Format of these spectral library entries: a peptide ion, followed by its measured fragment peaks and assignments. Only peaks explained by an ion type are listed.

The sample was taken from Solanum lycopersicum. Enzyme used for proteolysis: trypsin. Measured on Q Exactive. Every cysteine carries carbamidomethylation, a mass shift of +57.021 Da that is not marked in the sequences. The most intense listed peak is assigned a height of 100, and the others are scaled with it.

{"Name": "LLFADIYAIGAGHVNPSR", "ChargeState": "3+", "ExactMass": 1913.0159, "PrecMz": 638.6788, "data": [[120.081, 72, "immonium F"], [136.076, 32, "immonium Y"], [199.180, 100, "a2"], [227.176, 49, "b2"], [261.158, 6, "internal LF"], [334.138, 43, "internal FAD"], [348.193, 9, "internal IYA"], [359.203, 20, "y3"], [392.183, 8, "internal DIY"], [419.227, 23, "y8(2+)"], [447.732, 10, "y9(2+)"], [463.221, 8, "internal ADIY"], [473.245, 10, "y4"], [504.274, 19, "y10(2+)"], [539.791, 19, "y11(2+)"], [572.318, 9, "y5"], [621.326, 18, "y12(2+)"], [709.372, 20, "y6"], [766.401, 28, "y7"], [837.438, 19, "y8"], [894.452, 90, "y9"], [1007.542, 44, "y10"], [1078.584, 45, "y11"], [1241.633, 24, "y12"]]}
ID confidence: 99%